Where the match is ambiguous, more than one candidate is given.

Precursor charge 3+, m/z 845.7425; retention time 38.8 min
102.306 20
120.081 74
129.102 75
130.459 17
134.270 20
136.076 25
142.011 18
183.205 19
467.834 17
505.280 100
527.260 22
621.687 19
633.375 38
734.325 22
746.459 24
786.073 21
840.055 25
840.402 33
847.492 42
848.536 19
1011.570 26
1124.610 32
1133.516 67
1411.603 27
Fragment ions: 120.081 (immonium F); 129.102 (y1-H2O); 136.076 (immonium Y); 505.280 (y4); 633.375 (y5); 734.325 (b6); 746.459 (y6); 847.492 (y7); 1124.610 (y9); 1133.516 (b10); 1411.603 (b12)
Likeliest peptide: KVDFEDNLGDFMNYTLKPNFK
Estimated probability: 90%
Runners-up: n/a
Theoretical neutral mass: 2534.2152 Da | Share of listed intensity explained: 66% | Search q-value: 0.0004 | Protein: Isoleucine--tRNA ligase (ileS, A0A4P9CAJ8) | Residues: 855-875 | Order not shown by the fragments: K1-D6, N7-D10, F11-M12, N13-Y14, P18-K21

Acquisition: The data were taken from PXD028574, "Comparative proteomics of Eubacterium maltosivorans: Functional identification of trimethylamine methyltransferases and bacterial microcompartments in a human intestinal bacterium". The sample was prepared from Eubacterium maltosivorans. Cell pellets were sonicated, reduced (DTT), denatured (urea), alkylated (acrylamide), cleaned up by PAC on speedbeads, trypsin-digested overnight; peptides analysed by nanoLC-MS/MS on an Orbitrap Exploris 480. Peptides were generated by digestion with trypsin. The mass spectrometer used was Orbitrap Exploris 480, with HCD as the fragmentation method.